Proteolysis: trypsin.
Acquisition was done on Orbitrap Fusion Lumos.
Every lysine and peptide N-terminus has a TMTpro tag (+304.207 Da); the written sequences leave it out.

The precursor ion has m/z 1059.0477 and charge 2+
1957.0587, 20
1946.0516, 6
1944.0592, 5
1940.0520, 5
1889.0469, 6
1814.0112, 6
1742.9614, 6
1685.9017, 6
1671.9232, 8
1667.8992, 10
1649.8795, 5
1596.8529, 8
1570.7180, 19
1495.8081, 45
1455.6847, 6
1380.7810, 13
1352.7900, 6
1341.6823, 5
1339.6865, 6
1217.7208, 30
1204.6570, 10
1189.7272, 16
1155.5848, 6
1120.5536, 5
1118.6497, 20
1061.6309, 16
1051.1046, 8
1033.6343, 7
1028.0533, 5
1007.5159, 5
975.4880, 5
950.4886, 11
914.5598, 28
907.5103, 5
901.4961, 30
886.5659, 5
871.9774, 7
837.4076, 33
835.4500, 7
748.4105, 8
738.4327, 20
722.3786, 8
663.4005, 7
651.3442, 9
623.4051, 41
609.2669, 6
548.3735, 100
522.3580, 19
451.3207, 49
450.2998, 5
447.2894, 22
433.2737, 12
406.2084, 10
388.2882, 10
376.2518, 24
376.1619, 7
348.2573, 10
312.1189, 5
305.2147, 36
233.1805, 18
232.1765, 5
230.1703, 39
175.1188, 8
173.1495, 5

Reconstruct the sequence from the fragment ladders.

Since the precursor at m/z 1059.0477 has charge 2+, its neutral mass is 2116.081 Da.

In the y series, reading runs from the C-terminus and begins at water plus a proton (19.018):
y1 451.3207: +432.3029 = K(+304.21)
y2 548.3735: +97.0528 = P
y3 663.4005: +115.0270 = D
y5 835.4500: +172.0495 = a gap that could be D + G
The gap from the last y ion to the whole peptide (MH+) is 1281.64, which corresponds to an open gap

b series, N-terminal end first, starting from the mass of a proton (1.007):
b1 433.2737: +432.2664 = Q with the terminal +304.21
b(n) 651.3442: +218.0705 = a gap that could be A + M(+15.99), or M + S
b(n) 722.3786: +71.0344 = A
b(n) 837.4076: +115.0290 = D
b(n) 950.4886: +113.0810 = L/I
b(n) 1007.5159: +57.0273 = G

Given the precursor mass, the b ion at 1007.5159 and the y ion at 835.4500 break bonds that are 275.13 apart: a gap that could be F + Q

That gives Q<218.0705>ADLG<275.13><172.0495>DPK; these steps do not settle the rest. Any L could be I.

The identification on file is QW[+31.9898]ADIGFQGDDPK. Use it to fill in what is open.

W[+31.9898] weighs 218.069, for the gap of 218.0705.
FQ weighs 275.127, for the gap of 275.13.
GD weighs 172.048, for the gap of 172.0495.
Calculated mass 2116.072 Da; observed 2116.081 Da.

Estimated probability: 0.90
Peaks accounted for: whole tag 305.2147, b1 433.2737, y1 451.3207, y2 548.3735, b2 651.3442, y3 663.4005, b3 722.3786, y5 835.4500, b4 837.4076, b5 950.4886, b6 1007.5159